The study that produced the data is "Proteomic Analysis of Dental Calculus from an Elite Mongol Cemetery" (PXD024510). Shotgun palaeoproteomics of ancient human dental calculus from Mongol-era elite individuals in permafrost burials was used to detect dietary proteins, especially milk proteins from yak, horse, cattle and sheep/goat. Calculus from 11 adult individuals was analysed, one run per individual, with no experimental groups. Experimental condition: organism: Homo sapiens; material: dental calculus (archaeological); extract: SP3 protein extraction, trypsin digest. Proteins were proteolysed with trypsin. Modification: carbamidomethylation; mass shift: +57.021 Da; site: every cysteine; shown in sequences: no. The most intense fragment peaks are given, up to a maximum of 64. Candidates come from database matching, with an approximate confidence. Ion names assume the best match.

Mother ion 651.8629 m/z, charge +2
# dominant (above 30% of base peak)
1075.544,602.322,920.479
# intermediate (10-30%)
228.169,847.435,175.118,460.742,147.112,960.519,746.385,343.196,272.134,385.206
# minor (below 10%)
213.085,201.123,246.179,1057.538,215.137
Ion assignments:
y1	147.112
internal-LT	215.137
b2	228.169
y2	246.179
b3	343.196
y10++	602.322
y6	746.385
y7	847.435
y8	960.519
b9	1057.538
y9	1075.544
Proposed sequence: VKDLTEEELVK (prob. 0.99)
Error: +2.6 ppm
Share of listed intensity explained: 70%
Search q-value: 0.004
Precursor neutral mass: 1301.711 Da